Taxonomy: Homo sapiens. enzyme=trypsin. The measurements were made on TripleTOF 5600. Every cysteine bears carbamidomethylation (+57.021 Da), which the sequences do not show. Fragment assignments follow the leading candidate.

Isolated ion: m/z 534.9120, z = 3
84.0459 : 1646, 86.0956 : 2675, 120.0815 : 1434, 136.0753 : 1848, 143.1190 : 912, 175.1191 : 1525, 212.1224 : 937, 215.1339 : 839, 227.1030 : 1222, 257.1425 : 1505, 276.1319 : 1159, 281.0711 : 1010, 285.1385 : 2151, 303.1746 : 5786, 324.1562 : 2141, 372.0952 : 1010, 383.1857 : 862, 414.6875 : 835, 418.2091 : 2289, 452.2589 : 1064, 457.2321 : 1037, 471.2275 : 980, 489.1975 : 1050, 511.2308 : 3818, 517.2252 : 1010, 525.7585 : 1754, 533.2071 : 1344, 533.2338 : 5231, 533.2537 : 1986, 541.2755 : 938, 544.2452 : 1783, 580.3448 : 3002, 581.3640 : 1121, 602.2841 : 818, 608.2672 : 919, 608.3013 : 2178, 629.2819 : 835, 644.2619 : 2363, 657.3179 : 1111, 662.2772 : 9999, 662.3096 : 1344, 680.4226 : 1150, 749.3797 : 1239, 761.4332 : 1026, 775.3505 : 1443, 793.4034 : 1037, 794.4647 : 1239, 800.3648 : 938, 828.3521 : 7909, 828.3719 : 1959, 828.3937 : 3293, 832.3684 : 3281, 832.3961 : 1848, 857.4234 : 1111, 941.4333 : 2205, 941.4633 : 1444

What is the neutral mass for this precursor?
The m/z less the proton mass (1.00728), all multiplied by 3, is 1601.714 Da.

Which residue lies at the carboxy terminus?
Arginine, symbol R.

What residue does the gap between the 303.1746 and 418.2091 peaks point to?
For a gap of 115.0345, the match is aspartate (D), with residue mass 115.0269.

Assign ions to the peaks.
175.1191 = y1 +R; 303.1746 = y2 +Q; 418.2091 = y3 +D; 533.2338 = y4 +D; 662.2772 = y5 +E; 775.3505 = y6 +L; 832.3684 = y7 +G; 285.1385 = b2 +FH; 511.2308 = b4 +PE; 828.3719 = b7 +PYG; 414.6875 = b7^2; 941.4633 = b8 +L; 471.2275 = b8^2; 644.2619 = y5-H2O; 257.1425 = a2; 227.1030 = internal PE; 324.1562 = internal PEP; 544.2452 = internal PEPYG; 84.0459 = imm. E-H2O; 86.0956 = imm. L/I; 120.0815 = imm. F; 136.0753 = imm. Y

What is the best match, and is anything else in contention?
{"FHPEPYGLEDDQR": 0.99}

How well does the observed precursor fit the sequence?
The error is +2.0 ppm, given a calculated m/z of 534.9110.